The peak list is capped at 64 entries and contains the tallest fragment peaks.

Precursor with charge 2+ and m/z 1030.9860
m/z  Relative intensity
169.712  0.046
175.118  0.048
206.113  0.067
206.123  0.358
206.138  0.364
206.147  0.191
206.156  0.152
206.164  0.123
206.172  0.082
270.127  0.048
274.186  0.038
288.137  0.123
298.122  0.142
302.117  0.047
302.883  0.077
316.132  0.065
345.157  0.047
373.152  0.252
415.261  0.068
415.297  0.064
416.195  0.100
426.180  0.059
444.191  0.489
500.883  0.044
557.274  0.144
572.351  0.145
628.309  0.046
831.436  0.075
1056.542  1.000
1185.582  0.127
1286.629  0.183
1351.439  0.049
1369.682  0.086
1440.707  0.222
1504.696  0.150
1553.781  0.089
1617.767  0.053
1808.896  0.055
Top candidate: (ac)-C(cam)IGAIAM(ox)TEPGAGSDLQGVR
Estimated confidence: 85%
Formula: C84H141N25O31S2
Precursor mass error: -4.5 ppm
Bond coverage: 12 of 19
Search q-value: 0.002
Source protein: Long-chain specific acyl-CoA dehydrogenase, mitochondrial (Acadl, P51174)
Taxon: Mus musculus
Precursor neutral mass: 2059.957 Da
Residues the ladder does not order: C1-I2, P10-A12, G13-D15, L16-G18
Matched peaks:
* 175.12 = y1
* 274.19 = y2
* 288.14 = a2
* 298.12 = b2-H2O
* 316.13 = b2
* 345.16 = a3
* 373.15 = b3
* 416.20 = a4
* 426.18 = b4-H2O
* 444.19 = b4
* 557.27 = b5
* 572.35 = y5
* 628.31 = b6
* 831.44 = y8
* 1056.54 = y11
* 1185.58 = y12
* 1286.63 = y13
* 1440.71 = y15-CH4SO
* 1504.70 = y15
* 1553.78 = y16-CH4SO
* 1617.77 = y16

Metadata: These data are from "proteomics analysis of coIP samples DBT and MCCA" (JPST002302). Taxonomy: Mus musculus. Co-immunoprecipitation proteomics from mouse hearts to examine interaction partners of BCKDH complex component DBT and of MCCA in wild type versus mitolnc-deficient mice. Specific antibody pull-downs are compared with IgG control pull-downs, with three biological replicates per group, each analysed as several runs. The sample: treatment: anti-MCCA antibody pull-down. The protease here was trypsin. Acquired on Q Exactive with HCD.